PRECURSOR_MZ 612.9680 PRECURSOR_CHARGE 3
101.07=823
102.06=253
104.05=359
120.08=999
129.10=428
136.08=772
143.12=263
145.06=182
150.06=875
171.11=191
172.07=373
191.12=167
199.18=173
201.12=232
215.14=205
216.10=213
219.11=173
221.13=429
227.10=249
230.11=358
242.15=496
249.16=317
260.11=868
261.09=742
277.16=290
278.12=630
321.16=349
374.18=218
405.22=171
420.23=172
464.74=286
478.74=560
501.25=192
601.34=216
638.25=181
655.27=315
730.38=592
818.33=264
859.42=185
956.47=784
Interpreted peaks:
601.34,y6
730.38,y7 +E
859.42,y8 +E
956.47,y9 +P
478.74,y9++
145.06,b2 +GS
171.11,y2-H2O
242.15,y3-H2O
501.25,b6-H2O
405.22,internal-VAFS
101.07,imm Q
102.06,imm E
120.08,imm F
Putative peptide: GSGFVAFSQPEEANRAVA 90%
Chemical formula: C80H121N23O27
Theoretical neutral mass: 1835.8802 Da
Backbone bonds with an ion: 5 of 17
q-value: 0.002
Precursor neutral mass: 1835.882 Da
Peptide ends: one end was not made by the enzyme

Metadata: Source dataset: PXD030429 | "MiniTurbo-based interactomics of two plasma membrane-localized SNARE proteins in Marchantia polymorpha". The sample was sourced from Marchantia polymorpha. Digestion of the proteins employed trypsin. Instrument: Q Exactive, HCD.